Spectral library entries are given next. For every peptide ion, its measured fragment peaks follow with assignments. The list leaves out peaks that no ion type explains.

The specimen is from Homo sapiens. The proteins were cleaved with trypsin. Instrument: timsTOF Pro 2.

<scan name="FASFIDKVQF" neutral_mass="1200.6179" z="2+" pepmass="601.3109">
<peakList>
  <ion mz="306.145" intensity="44" label="b3"/>
  <ion mz="636.331" intensity="83" label="y5"/>
  <ion mz="732.401" intensity="50" label="y6-NH3"/>
  <ion mz="749.417" intensity="53" label="y6"/>
  <ion mz="792.398" intensity="21" label="b7-NH3"/>
  <ion mz="896.487" intensity="43" label="y7"/>
  <ion mz="908.487" intensity="65" label="b8"/>
  <ion mz="966.495" intensity="51" label="y8-NH3"/>
  <ion mz="983.516" intensity="100" label="y8"/>
  <ion mz="1037.514" intensity="41" label="y9-NH3"/>
  <ion mz="1054.570" intensity="95" label="y9"/>
</peakList>
</scan>
Posterior probability: 99%